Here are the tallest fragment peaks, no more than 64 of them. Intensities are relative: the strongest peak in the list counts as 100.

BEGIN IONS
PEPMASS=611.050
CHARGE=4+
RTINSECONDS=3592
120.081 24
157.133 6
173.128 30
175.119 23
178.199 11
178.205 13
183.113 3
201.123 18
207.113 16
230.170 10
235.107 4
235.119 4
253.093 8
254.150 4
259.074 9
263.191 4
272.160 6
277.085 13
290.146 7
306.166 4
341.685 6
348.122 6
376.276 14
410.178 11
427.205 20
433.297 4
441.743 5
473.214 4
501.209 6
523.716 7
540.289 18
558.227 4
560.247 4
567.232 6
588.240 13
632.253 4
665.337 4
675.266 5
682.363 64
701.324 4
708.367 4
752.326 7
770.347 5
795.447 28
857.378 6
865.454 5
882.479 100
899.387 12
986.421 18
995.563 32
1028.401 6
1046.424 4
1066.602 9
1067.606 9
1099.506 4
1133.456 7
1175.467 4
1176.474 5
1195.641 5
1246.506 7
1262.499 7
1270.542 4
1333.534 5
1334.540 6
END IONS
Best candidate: LSFTDHPTAEM(+15.99)EAISLAALHDR
Posterior probability: 98%
Molecular formula: C105H165N29O36S
Matched intensity: 71%
Bond coverage: 14 of 21
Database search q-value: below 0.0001
Stretches of unproven order: L1-S2, F3-H6, P7-E10
Peak annotations: 175.119 -> y1, 290.146 -> y2, 427.205 -> y3, 540.289 -> y4, 306.166 -> y5²⁺, 682.363 -> y6, 341.685 -> y6²⁺, 795.447 -> y7, 882.479 -> y8, 441.743 -> y8²⁺, 995.563 -> y9, 1066.602 -> y10, 1195.641 -> y11, 201.123 -> b2, 701.324 -> b6, 1099.506 -> b10, 410.178 -> y3-NH3, 665.337 -> y6-NH3, 865.454 -> y8-NH3, 183.113 -> b2-H2O, 173.128 -> a2, 207.113 -> int(SF-CO), 235.107 -> int(SF), 235.119 -> int(HP), 253.093 -> int(DH), 254.150 -> int(AIS-H2O), 259.074 -> int(EM(+15.99)-H2O), 272.160 -> int(AIS), 277.085 -> int(EM(+15.99)), 348.122 -> int(AEM(+15.99)), 501.209 -> int(FTDH), 675.266 -> int(PTAEM(+15.99)E), 120.081 -> imm. F, 1067.606 -> y10 M+1

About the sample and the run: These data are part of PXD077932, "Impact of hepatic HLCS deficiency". The sample originates from Mus musculus. The sample: run type: fraction series; material: liver; genotype: Hlcs floxed; time: 24 h fasted; tmt mix: eGFP-injected control and iCre-injected Hlcs liver knockout; fraction: 22. Proteins were proteolysed with trypsin. Tandem mass spectra were obtained on Orbitrap Fusion Lumos by means of HCD fragmentation.